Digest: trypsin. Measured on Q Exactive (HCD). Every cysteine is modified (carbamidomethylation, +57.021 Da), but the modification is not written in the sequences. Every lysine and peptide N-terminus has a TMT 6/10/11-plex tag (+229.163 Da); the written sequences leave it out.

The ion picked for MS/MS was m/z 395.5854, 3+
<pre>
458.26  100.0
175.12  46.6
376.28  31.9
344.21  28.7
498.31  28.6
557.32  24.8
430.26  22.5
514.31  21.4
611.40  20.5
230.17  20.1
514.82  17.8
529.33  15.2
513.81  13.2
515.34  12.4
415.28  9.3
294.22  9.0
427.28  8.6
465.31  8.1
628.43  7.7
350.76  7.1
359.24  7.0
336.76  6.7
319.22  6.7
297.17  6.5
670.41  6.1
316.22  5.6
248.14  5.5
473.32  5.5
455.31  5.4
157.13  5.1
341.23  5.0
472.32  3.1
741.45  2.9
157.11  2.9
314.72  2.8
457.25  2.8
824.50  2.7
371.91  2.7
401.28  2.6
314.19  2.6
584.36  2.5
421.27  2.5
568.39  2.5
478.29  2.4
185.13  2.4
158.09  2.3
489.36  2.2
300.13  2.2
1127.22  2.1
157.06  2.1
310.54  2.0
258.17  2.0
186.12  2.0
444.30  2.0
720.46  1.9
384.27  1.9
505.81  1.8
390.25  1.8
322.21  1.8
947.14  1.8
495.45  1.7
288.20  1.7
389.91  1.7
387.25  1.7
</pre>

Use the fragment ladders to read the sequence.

The precursor has m/z 395.5854 and charge 3+, which gives a neutral mass of 1183.734 Da.

y ions: C-terminus first, starting mass water plus a proton (19.018):
y1 175.12: +156.10 = R
y3 444.30: +269.18 = perhaps L/I + R (order unknown)
y4 515.34: +71.04 = A
y5 628.43: +113.09 = L/I
Intact peptide (MH+) less the final y ion: 556.31 = a gap, not read here

b series, N-terminal residue first, counted from a proton (1.007):
b1 344.21: +343.20 = N with the terminal +229.16
b2 458.26: +114.05 = N
b3 557.32: +99.06 = V
b4 670.41: +113.09 = L/I
b5 741.45: +71.04 = A
The last b ion falls 425.28 short of MH+ minus water, which corresponds to a gap, not read here

Sequence with mass gaps: NNVLA<gap 269.18>R. L = Leu or Ile.

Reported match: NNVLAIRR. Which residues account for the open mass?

The gap of 269.18 is IR, calculated 269.185.
Whole peptide: calculated 1183.735 Da, measured 1183.734.

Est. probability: 0.99
Matched peaks: y1-H2O 157.11; int. LA-CO 157.13; y1-NH3 158.09; y1 175.12; int. LA 185.13; cleaved tag 230.17; y4++ 258.17; y2-NH3 314.19; y5++ 314.72; a1 316.22; int. AIR 341.23; b1 344.21; parent-NH3+++ 389.91; parent-NH3+++ M+1 390.25; y7++ 421.27; y3-NH3 427.28; a2 430.26; y3 444.30; b2 458.26; y4-NH3 498.31; y4 515.34; a3 529.33; b3 557.32; y5-NH3 611.40; y5 628.43; b4 670.41; b5 741.45; y7-NH3 824.50